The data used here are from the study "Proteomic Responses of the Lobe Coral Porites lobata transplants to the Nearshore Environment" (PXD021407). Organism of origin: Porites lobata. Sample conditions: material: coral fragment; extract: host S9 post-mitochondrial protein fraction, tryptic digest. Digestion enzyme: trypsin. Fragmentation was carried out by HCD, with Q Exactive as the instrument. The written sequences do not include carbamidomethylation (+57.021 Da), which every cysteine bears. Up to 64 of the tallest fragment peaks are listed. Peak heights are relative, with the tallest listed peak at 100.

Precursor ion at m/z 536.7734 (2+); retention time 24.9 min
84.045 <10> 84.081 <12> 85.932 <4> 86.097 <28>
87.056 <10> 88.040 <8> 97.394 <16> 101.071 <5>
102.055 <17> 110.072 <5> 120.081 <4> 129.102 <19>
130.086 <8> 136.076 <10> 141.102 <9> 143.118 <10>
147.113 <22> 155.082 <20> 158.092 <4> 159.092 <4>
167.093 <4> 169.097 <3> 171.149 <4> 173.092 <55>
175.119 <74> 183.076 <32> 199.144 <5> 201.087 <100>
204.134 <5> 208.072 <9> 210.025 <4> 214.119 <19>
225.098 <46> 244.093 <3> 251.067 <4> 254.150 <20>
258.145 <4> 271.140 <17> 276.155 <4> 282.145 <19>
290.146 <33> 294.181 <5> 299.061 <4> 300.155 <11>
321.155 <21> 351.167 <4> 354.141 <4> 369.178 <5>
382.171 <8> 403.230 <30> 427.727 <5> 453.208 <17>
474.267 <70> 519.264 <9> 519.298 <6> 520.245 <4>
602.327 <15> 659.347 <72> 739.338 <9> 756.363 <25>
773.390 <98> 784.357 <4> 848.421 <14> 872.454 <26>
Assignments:
175.119,y1 +R
290.146,y2 +D
403.230,y3 +I
474.267,y4 +A
602.327,y5 +Q
659.347,y6 +G
773.390,y7 +N
872.454,y8 +V
201.087,b2 +EA
300.155,b3 +V
158.092,y1-NH3
756.363,y7-NH3
427.727,y8-H2O²⁺
183.076,b2-H2O
282.145,b3-H2O
453.208,b5-H2O
102.055,a1
173.092,a2
214.119,int(VN)
271.140,int(VNG)
84.045,Imm-E-H2O
86.097,Imm-L/I
87.056,Imm-N
88.040,Imm-D
101.071,Imm-Q
Peptide call: EAVNGQAIDR - firm
Mods: none
Calculated monoisotopic mass: 1071.5309 Da
Precursor error: +1.3 ppm
Share of listed intensity explained: 69%
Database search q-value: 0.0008
Organism: Porites lobata
Precursor neutral mass: 1071.532 Da
Order not shown by the fragments: E1-A2